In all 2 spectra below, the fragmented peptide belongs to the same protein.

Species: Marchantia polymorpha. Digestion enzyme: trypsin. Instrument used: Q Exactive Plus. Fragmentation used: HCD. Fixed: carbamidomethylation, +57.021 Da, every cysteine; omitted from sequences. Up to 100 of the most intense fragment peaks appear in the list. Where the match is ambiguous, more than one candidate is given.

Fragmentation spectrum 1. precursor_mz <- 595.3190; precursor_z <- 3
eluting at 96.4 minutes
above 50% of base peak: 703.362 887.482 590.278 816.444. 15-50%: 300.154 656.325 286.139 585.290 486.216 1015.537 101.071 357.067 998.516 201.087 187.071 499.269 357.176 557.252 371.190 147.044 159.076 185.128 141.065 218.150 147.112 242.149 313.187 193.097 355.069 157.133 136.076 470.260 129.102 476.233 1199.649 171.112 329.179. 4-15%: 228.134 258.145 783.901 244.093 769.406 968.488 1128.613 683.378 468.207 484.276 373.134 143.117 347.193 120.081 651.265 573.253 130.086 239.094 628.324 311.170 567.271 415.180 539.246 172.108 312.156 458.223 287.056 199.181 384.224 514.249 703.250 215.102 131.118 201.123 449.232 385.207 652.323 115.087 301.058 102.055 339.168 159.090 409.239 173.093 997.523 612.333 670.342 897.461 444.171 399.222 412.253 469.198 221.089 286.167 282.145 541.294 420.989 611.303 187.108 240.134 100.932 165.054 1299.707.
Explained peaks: 147.112 y1 +K | 218.150 y2 +A | 347.193 y3 +E | 476.233 y4 +E | 590.278 y5 +N | 703.362 y6 +L | 816.444 y7 +L | 887.482 y8 +A | 1015.537 y9 +Q | 1128.613 y10 +I | 1199.649 y11 +A | 187.071 b2 +AD | 286.139 b3 +V | 357.176 b4 +A | 486.216 b5 +E | 585.290 b6 +V | 656.325 b7 +A | 769.406 b8 +I | 897.461 b9 +Q | 968.488 b10 +A | 129.102 y1-H2O | 130.086 y1-NH3 | 201.123 y2-NH3 | 329.179 y3-H2O | 458.223 y4-H2O | 573.253 y5-NH3 | 997.523 y9-H2O | 998.516 y9-NH3 | 499.269 y9-H2O(2+) | 339.168 b4-H2O | 468.207 b5-H2O | 567.271 b6-H2O | 159.076 a2 | 258.145 a3 | 628.324 a7 | 143.117 internal VA-CO | 157.133 internal AI-CO | 171.112 internal VA | 173.093 internal AE-CO | 185.128 internal AI | 187.108 internal DV-CO | 201.087 internal AE | 215.102 internal DV | 228.134 internal LN | 242.149 internal IQ | 244.093 internal NE | 282.145 internal VAE-H2O | 300.154 internal VAE | 313.187 internal AIQ | 371.190 internal AEVA | 373.134 internal NEE | 384.224 internal AIQA | 399.222 internal VAEV | 412.253 internal VAIQ | 415.180 internal DVAE | 444.171 internal NEEA | 470.260 internal LLNE | 101.071 Imm-Q | 102.055 Imm-E
What it could be: {"ADVAEVAIQALLNEEAK": 0.99}

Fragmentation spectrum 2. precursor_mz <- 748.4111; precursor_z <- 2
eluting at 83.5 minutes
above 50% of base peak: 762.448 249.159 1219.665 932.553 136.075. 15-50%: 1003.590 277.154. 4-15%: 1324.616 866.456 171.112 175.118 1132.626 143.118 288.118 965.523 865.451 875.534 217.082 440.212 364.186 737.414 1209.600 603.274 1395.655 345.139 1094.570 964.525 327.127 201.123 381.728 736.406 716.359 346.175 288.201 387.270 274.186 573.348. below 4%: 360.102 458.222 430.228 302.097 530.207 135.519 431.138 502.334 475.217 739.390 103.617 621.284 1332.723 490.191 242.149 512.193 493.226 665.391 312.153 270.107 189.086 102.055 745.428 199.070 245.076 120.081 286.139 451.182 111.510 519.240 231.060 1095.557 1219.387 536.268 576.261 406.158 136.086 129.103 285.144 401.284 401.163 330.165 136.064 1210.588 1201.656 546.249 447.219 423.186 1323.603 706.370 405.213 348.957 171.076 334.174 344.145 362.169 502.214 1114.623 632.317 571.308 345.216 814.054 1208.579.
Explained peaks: 175.118 y1 +R | 288.201 y2 +I | 401.284 y3 +I | 502.334 y4 +T | 665.391 y5 +Y | 762.448 y6 +P | 381.728 y6(2+) | 875.534 y7 +L | 932.553 y8 +G | 1003.590 y9 +A | 1132.626 y10 +E | 1219.665 y11 +S | 277.154 b2 +YL | 364.186 b3 +S | 493.226 b4 +E | 621.284 b6 +AG | 745.428 y6-NH3 | 1114.623 y10-H2O | 1201.656 y11-H2O | 346.175 b3-H2O | 475.217 b4-H2O | 546.249 b5-H2O | 603.274 b6-H2O | 716.359 b7-H2O | 249.159 a2 | 189.086 internal SE-CO | 199.070 internal SE-H2O | 201.123 internal LS | 217.082 internal SE | 242.149 internal AGL | 270.107 internal SEA-H2O | 288.118 internal SEA | 312.153 internal LSE-H2O | 330.165 internal LSE | 345.139 internal SEAG | 362.169 internal PYT | 102.055 Imm-E | 136.075 Imm-Y
What it could be: {"YLSEAGLPYTIIR": 0.99}
Looks chimeric with: VADDEVEYWIVR (2+), giving 171.112 b2 | 274.186 y2 | 286.139 b3 | 387.270 y3 | 401.163 b4 | 530.207 b5 | 573.348 y4 | 736.406 y5 | 865.451 y6 | 964.525 y7

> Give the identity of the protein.
NAD(P)-binding domain-containing protein (AXG93_3437s1150, A0A176W1I1).

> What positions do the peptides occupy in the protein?
YLSEAGLPYTIIR (258-270), ADVAEVAIQALLNEEAK (303-319).

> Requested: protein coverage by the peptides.
Covered: 30 of 350 residues = 9%.